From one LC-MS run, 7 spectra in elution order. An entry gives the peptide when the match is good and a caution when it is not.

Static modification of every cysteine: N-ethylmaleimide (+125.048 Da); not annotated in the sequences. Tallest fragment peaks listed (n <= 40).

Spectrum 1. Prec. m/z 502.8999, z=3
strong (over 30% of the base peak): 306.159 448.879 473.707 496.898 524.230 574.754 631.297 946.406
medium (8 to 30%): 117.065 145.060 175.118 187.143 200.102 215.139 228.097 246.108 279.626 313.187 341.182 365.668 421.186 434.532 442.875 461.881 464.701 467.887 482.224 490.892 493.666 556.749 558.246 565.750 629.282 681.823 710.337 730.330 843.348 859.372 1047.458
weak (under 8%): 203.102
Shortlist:
* SGTLTTSETAHN[Deamidated]MR (confidence 99%)
Mods: deamidation on N12
Formula: C59H99N19O25S
Mass error: -0.1 ppm
Bonds covered: 13 of 13
Peak identities: 117.065 is a2; 145.060 is b2; 175.118 is y1; 187.143 is internal-TL-CO; 203.102 is internal-TT; 215.139 is internal-TL; 228.097 is b3-H2O; 246.108 is b3; 279.626 is y4++; 306.159 is y2; 341.182 is b4-H2O; 365.668 is y6++; 421.186 is y3; 464.701 is y8-H2O++; 473.707 is y8++; 496.898 is precursor-H2O+++; 524.230 is y9++; 558.246 is y4; 565.750 is y10-H2O++; 574.754 is y10++; 629.282 is y5; 631.297 is y11++; 681.823 is y12++; 710.337 is y13++; 730.330 is y6; 859.372 is y7; 946.406 is y8; 1047.458 is y9

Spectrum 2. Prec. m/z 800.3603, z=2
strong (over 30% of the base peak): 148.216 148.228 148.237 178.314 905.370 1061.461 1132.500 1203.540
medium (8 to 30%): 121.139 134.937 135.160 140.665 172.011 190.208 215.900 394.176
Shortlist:
* GPNGAAAGVGAQHSQDY (confidence 90%)
Mods: none
Formula: C66H98N22O25
Mass error: -0.8 ppm
Bonds covered: 4 of 16
Peak identities: 905.370 is y8; 1061.461 is y10; 1132.500 is y11; 1203.540 is y12

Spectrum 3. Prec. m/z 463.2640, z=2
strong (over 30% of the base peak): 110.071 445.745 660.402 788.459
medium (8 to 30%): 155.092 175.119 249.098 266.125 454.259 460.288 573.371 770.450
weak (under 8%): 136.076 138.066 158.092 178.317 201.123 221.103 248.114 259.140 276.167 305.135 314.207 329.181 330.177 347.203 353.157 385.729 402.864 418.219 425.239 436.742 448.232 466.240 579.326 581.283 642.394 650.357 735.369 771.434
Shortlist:
* HQSLLATR (confidence 99%)
Mods: none
Formula: C39H68N14O12
Mass error: -0.7 ppm
Bonds covered: 7 of 7
Peak identities: 110.071 is immonium H; 158.092 is y1-NH3; 175.119 is y1; 201.123 is internal-SL; 248.114 is b2-H2O; 249.098 is b2-NH3; 259.140 is y2-NH3; 266.125 is b2; 276.167 is y2; 314.207 is internal-SLL; 329.181 is internal-QSL; 330.177 is y3-NH3; 347.203 is y3; 353.157 is b3; 385.729 is y7-H2O++; 448.232 is b4-H2O; 454.259 is precursor-H2O++; 460.288 is y4; 466.240 is b4; 573.371 is y5; 579.326 is b5; 642.394 is y6-H2O; 650.357 is b6; 660.402 is y6; 770.450 is y7-H2O; 771.434 is y7-NH3; 788.459 is y7

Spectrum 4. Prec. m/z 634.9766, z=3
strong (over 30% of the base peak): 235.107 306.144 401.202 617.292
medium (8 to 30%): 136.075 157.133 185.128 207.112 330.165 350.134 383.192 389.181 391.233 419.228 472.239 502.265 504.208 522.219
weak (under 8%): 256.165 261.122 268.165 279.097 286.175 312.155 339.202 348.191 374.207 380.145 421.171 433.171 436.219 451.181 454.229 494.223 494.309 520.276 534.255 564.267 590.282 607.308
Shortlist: unknown

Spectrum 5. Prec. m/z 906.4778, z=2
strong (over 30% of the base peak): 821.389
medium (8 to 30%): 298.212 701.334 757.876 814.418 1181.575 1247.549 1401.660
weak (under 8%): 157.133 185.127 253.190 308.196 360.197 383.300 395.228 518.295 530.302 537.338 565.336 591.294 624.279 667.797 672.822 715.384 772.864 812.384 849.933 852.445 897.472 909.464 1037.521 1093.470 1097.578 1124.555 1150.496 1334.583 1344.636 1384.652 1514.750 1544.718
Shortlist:
* LALIGYGSQGHGQGLNAR (confidence 99%)
Mods: none
Formula: C78H126N26O24
Mass error: -1.5 ppm
Bonds covered: 13 of 17
Peak identities: 157.133 is a2; 185.127 is b2; 298.212 is b3; 360.197 is y3; 530.302 is y5; 591.294 is y12++; 672.822 is y13++; 701.334 is y14++; 715.384 is y7; 757.876 is y15++; 814.418 is y16++; 849.933 is y17++; 852.445 is y8; 897.472 is precursor-H2O++; 909.464 is y9; 1037.521 is y10; 1097.578 is b11; 1124.555 is y11; 1181.575 is y12; 1344.636 is y13; 1401.660 is y14; 1514.750 is y15

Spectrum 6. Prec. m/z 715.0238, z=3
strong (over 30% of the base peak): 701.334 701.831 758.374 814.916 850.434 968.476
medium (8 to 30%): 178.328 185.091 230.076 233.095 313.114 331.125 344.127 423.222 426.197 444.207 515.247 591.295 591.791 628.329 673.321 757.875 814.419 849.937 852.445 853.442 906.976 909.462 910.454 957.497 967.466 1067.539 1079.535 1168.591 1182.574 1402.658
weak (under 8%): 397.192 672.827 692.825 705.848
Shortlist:
* NDTLALIGYGSQGHGQ[Deamidated]GLNAR (confidence 35%)
* NDTLALIGYGSQ[Deamidated]GHGQGLNAR (confidence 35%)
* NDTLALIGYGSQGHGQGLN[Deamidated]AR (confidence 20%)
Peak identities, taking the likeliest candidate: 230.076 is b2; 313.114 is b3-H2O; 331.125 is b3; 426.197 is b4-H2O; 444.207 is b4; 515.247 is b5; 591.791 is y12++; 628.329 is b6; 673.321 is y13++; 692.825 is y14-H2O++; 701.831 is y14++; 705.848 is b14-NH3++; 758.374 is y15++; 814.916 is y16++; 850.434 is y17++; 853.442 is y8; 906.976 is y18++; 910.454 is y9; 957.497 is y19++; 1182.574 is y12; 1402.658 is y14

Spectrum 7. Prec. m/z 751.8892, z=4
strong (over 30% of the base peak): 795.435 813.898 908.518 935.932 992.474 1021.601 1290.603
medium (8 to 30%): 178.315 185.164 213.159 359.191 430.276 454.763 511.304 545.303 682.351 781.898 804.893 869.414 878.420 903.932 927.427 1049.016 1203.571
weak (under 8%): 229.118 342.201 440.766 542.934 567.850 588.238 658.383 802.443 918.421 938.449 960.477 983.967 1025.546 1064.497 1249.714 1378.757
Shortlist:
* ALERPDILLLDEPTNHLDM[Oxidation]GSIDALAR (confidence 90%)
Mods: oxidation on M19
Formula: C129H214N36O44S
Mass error: -1.9 ppm
Bonds covered: 12 of 26
Peak identities: 229.118 is internal-DI; 342.201 is internal-DIL; 430.276 is y4; 454.763 is b8++; 511.304 is b9++; 542.934 is y15+++; 545.303 is y5; 567.850 is b10++; 658.383 is y6; 682.351 is b6; 781.898 is y15-CH4SO++; 795.435 is b7; 802.443 is y8; 804.893 is y15-H2O++; 813.898 is y15++; 869.414 is y16-H2O++; 878.420 is y16++; 903.932 is y17-CH4SO++; 908.518 is b8; 927.427 is y17-NH3++; 935.932 is y17++; 960.477 is y18-CH4SO++; 983.967 is y18-NH3++; 992.474 is y18++; 1021.601 is b9; 1049.016 is y19++; 1064.497 is y10; 1249.714 is b11; 1378.757 is b12

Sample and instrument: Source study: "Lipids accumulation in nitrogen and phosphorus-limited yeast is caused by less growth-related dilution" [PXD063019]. Species listed for the study: Yarrowia lipolytica and Rhodotorula toruloides. Recorded for this sample: strain: IFO0880; material: cells; method: label-free data-dependent acquisition, Orbitrap Fusion Lumos. enzyme=trypsin. The peptide ions were fragmented by HCD.